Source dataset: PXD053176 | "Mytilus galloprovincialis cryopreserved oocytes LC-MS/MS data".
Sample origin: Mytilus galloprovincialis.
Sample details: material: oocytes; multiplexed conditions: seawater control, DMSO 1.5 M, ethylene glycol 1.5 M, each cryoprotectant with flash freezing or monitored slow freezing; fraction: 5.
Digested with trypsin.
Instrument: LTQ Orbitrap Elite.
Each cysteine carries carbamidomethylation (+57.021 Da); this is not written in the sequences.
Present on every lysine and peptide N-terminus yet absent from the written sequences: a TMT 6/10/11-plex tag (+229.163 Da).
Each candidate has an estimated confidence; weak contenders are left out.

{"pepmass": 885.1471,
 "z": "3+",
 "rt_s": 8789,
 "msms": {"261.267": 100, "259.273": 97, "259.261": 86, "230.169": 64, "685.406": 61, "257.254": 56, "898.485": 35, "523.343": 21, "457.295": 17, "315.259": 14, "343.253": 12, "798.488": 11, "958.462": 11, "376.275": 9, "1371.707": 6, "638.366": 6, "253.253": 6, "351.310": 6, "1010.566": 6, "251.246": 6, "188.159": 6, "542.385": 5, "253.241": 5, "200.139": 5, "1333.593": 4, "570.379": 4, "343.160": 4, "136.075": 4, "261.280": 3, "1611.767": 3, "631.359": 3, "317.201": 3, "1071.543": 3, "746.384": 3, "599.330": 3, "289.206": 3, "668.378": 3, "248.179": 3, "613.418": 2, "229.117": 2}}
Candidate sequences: {"LNIDIPDDGTKDPYDFK": 0.99}
PTMs: only the fixed ones
Formula: C112[13C]12H192N23[15N]3O37
Theoretical neutral mass: 2652.4255 Da
Error: -2.3 ppm
Bond coverage: 10 of 16
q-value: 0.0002
Protein: Kynurenine---oxoglutarate transaminase / cysteine-S-conjugate beta-lyase / glutamine (MGAL_10B066677, A0A8B6CIR3)
Precursor neutral mass: 2652.419 Da
Residues the ladder does not order: P6-D7, D8-D12, P13-Y14
Annotated peaks:
m/z 376.275: y1 +K
m/z 523.343: y2 +F
m/z 638.366: y3 +D
m/z 898.485: y5 +PY
m/z 343.253: b1 +L
m/z 457.295: b2 +N
m/z 570.379: b3 +I
m/z 685.406: b4 +D
m/z 798.488: b5 +I
m/z 1010.566: b7 +PD
m/z 668.378: b4-NH3
m/z 315.259: a1
m/z 542.385: a3
m/z 343.160: int. NID
m/z 631.359: int. DGTK
m/z 136.075: imm(Y)
m/z 230.169: intact tag